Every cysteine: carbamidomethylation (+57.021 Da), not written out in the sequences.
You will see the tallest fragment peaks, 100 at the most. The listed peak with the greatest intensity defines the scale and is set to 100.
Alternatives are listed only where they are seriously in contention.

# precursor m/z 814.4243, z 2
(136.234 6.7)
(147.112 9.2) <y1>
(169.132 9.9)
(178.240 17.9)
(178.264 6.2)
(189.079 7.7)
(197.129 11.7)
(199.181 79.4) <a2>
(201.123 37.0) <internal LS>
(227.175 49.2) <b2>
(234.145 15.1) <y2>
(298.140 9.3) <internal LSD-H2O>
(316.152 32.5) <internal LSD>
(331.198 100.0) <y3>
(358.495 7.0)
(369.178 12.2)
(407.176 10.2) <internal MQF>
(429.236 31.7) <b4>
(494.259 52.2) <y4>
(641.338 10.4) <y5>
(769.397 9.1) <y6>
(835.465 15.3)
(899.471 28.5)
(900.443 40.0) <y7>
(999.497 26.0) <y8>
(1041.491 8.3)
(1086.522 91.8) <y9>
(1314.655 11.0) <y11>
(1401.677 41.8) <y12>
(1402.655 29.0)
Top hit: LLSDISVMQFYPSK [0.99]
Molecular formula: C75H118N16O22S; Theoretical neutral mass: 1626.8327 Da; Error: +0.8 ppm; Explained intensity: 80%; Backbone bonds with an ion: 12 of 13; Protein: UPF0505 protein C16orf62 isoform X1 (LOC113506992, A0A7E5WZI7); Organism: Trichoplusia ni; Measured neutral mass: 1626.834 Da

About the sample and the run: Species listed for the study: Spodoptera frugiperda and Trichoplusia ni. Experimental condition: strain: High Five; material: cells; extract: tryptic peptides, high pH reversed-phase prefractionated; method: MaxQuant Andromeda peak list, HCD FTMS. Digestion protease: trypsin. Note that fragments of known charge are reported as if singly charged.